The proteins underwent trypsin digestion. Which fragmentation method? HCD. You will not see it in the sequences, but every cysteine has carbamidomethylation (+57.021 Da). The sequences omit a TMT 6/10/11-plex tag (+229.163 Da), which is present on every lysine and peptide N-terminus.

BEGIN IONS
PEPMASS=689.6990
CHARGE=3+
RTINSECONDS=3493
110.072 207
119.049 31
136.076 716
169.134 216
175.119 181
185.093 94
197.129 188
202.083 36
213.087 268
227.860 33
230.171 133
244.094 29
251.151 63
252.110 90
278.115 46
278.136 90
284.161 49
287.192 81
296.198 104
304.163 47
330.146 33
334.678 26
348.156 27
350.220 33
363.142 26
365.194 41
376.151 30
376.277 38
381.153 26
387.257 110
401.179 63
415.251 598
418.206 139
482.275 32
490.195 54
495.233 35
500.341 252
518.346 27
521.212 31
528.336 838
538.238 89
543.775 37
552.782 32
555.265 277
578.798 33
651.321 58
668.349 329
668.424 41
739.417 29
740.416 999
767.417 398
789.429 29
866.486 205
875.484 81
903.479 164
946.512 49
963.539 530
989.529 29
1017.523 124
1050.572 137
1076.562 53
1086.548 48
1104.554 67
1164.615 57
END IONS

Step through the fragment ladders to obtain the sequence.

Precursor neutral mass is 2066.075 Da (m/z 689.6990, charge state 3+).

y ladder from the C-terminus, baseline water + proton = 19.018:
y1 175.119: +156.101 = R
y2 304.163: +129.044 = E
y3 418.206: +114.043 = N
y4 555.265: +137.059 = H
y5 668.349: +113.084 = L/I
y6 767.417: +99.068 = V
y7 866.486: +99.069 = V
y8 963.539: +97.053 = P
y9 1050.572: +87.033 = S
y10 1164.615: +114.043 = N
The whole peptide (MH+) lies 902.47 above the last y ion, matching a gap, left open

The b series is read from the N-terminus and starts from a proton (1.007):
b1 287.192: +286.185 = G with the terminal +229.16
b2 415.251: +128.059 = Q
b3 528.336: +113.085 = L/I
b5 740.416: +212.080 = tentatively D + P, order unknown
b6 903.479: +163.063 = Y
b7 1017.523: +114.044 = N
b8 1104.554: +87.031 = S

Partial sequence: GQL<gap 212.080>YNSPVVLHNER. Any L could be I.

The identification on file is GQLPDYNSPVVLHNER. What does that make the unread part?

212.080 Da is PD, whose residues add up to 212.080.
The whole peptide comes to 2066.075 Da, against 2066.075 measured.

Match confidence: firm, 99%
Marked peaks: y1 at 175.119, y2 at 304.163, y3 at 418.206, y4 at 555.265, y4²⁺ at 278.136, y5 at 668.349, y5²⁺ at 334.678, y6 at 767.417, y7 at 866.486, y8 at 963.539, y8²⁺ at 482.275, y9 at 1050.572, y10 at 1164.615, b1 at 287.192, b2 at 415.251, b3 at 528.336, b5 at 740.416, b6 at 903.479, b7 at 1017.523, b8 at 1104.554, y3-NH3 at 401.179, y4-NH3 at 538.238, y5-NH3 at 651.321, y8-NH3 at 946.512, b8-H2O at 1086.548, a2 at 387.257, a3 at 500.341, a6 at 875.484, a7 at 989.529, a8 at 1076.562, internal-PV-CO at 169.134, internal-SP at 185.093, internal-PV at 197.129, internal-NS at 202.083, internal-PD at 213.087, internal-NE at 244.094, internal-LH at 251.151, internal-HN at 252.110, internal-YN at 278.115, internal-SPV at 284.161, internal-PVV at 296.198, internal-VLH at 350.220, internal-HNE-H2O at 363.142, internal-LHN at 365.194, internal-PDY at 376.151, internal-HNE at 381.153, internal-PDYN at 490.195, imm H at 110.072, imm Y at 136.076, whole tag at 230.171